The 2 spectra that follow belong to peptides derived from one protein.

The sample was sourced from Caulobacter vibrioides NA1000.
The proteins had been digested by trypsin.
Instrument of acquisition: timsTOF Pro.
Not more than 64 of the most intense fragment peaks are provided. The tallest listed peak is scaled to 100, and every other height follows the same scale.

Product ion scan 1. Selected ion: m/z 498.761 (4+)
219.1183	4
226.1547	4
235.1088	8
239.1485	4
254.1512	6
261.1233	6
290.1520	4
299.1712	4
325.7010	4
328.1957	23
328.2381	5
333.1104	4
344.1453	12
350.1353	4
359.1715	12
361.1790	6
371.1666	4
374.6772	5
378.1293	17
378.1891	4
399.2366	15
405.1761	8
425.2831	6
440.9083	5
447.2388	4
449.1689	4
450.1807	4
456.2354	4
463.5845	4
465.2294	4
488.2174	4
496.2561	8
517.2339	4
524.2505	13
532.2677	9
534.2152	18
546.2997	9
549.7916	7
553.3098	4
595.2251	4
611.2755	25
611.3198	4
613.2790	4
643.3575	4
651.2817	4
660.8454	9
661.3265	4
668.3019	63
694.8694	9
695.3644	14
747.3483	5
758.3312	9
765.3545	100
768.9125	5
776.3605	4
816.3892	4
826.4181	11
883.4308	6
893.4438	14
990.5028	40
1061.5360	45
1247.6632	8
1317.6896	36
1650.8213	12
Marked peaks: 226.1547 (internal PK), 290.1520 (internal FAA), 344.1453 (internal LDD), 350.1353 (internal YEG), 361.1790 (y3), 378.1293 (internal DDF), 405.1761 (internal DFAA), 449.1689 (internal DDFA), 463.5845 (y14(3+)), 524.2505 (y4), 611.2755 (y5), 651.2817 (y6-17), 668.3019 (y6), 694.8694 (y14(2+)), 747.3483 (y7-18), 765.3545 (y7), 883.4308 (y17(2+)), 893.4438 (y8), 990.5028 (y9), 1061.5360 (y10), 1317.6896 (y13), 1650.8213 (y16)
ID: ILDDFAAGKAPKPGSYEGR, 0.99

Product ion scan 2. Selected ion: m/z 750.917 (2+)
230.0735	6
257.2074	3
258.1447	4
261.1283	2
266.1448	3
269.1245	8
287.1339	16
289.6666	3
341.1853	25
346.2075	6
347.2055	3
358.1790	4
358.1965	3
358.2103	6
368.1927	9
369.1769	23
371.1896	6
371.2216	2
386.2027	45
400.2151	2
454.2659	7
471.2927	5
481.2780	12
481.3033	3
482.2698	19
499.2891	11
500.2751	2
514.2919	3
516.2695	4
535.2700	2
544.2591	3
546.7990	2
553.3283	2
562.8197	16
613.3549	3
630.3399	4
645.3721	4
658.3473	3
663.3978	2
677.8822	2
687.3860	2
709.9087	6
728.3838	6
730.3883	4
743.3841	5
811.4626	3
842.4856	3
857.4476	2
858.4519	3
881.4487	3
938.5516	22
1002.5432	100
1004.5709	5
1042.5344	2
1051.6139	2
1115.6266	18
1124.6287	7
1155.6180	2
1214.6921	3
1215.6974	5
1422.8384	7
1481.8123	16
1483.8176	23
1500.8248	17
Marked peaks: 258.1447 (y2-17), 261.1283 (internal M[Oxidation]L), 269.1245 (b3-18), 287.1339 (b3), 346.2075 (y3), 358.1790 (internal IPM[Oxidation]), 358.2103 (a4), 368.1927 (b4-18), 369.1769 (b4-17), 371.2216 (y6-17(2+)), 386.2027 (b4), 471.2927 (a5), 481.2780 (b5-18), 499.2891 (b5), 544.2591 (internal PM[Oxidation]LW), 645.3721 (y5), 677.8822 (y12-18(2+)), 728.3838 (internal PM[Oxidation]LWLA), 743.3841 (b7), 1002.5432 (y8), 1042.5344 (b9), 1115.6266 (y9), 1155.6180 (b10), 1214.6921 (y10), 1500.8248 (precursor)
ID: QSAVIPM[Oxidation]LWLAQK, 0.99

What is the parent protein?
NADH-quinone oxidoreductase chain E (nuoE, A0A0H3C808).

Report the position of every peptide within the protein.
QSAVIPMLWLAQK (37-49), ILDDFAAGKAPKPGSYEGR (165-183).

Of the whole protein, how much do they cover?
32 of 228 residues; coverage 14%.